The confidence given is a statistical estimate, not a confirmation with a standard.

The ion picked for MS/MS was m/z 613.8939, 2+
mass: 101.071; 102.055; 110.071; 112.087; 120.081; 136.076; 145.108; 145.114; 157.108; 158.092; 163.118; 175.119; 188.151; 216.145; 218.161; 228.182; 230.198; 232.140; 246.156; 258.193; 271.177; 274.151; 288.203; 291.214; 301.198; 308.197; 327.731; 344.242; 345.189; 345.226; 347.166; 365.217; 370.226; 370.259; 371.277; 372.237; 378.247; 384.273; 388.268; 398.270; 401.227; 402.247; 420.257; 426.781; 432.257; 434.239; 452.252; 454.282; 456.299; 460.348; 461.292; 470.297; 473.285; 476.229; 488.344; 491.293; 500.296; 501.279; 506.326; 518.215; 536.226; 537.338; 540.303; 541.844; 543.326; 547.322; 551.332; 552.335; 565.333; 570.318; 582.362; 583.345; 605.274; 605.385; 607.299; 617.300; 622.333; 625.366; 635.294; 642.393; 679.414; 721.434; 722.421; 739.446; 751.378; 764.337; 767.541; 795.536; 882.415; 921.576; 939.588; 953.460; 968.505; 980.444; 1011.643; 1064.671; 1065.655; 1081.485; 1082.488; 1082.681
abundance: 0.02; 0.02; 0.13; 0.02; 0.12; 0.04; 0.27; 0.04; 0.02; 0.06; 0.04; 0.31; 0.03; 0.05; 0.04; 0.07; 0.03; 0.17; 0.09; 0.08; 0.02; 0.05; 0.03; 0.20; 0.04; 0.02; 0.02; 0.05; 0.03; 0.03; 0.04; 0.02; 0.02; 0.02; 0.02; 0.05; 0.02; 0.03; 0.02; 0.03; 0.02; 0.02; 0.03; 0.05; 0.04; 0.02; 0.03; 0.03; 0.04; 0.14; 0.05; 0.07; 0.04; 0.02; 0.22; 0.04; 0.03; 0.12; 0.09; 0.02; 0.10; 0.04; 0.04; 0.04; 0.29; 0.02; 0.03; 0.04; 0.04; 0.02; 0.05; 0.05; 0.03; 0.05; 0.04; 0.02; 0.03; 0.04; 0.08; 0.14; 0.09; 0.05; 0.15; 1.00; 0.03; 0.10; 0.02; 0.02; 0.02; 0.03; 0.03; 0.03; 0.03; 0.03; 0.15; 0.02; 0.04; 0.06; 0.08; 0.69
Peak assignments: 175.119 -> y1, 288.203 -> y2, 432.257 -> y4, 642.393 -> y6, 739.446 -> y7, 370.226 -> y7^2+, 1011.643 -> y8, 506.326 -> y8^2+, 216.145 -> b1, 488.344 -> b2, 795.536 -> b5, 398.270 -> b5^2+, 426.781 -> b6^2+, 939.588 -> b7, 470.297 -> b7^2+, 157.108 -> y1-H2O, 158.092 -> y1-NH3, 271.177 -> y2-NH3, 625.366 -> y6-NH3, 721.434 -> y7-H2O, 722.421 -> y7-NH3, 921.576 -> b7-H2O, 461.292 -> b7-H2O^2+, 188.151 -> a1, 460.348 -> a2, 767.541 -> a5, 605.385 -> precursor-NH3^2+, 308.197 -> internal PPL, 365.217 -> internal PPLG, 452.252 -> internal PPLGS, 565.333 -> internal PPLGSL, 112.087 -> imm(R-NH3), 145.108 -> intact tag
Likeliest peptide: (itraq4)-AK(itraq4)PPLGSLR
Confidence in the match: 99%
Modified residues: an iTRAQ 4-plex tag on the N-terminus and an iTRAQ 4-plex tag on K2; Monoisotopic mass: 1225.7750 Da; Error: -1.4 ppm; Share of listed intensity explained: 45%; Cleavages seen: 7 of 8; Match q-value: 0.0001; Measured neutral mass: 1225.773 Da; Termini: one end was not made by the enzyme

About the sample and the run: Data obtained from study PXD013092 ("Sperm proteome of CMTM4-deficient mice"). This one is from Mus musculus. Enzyme: trypsin. Instrument | Q Exactive.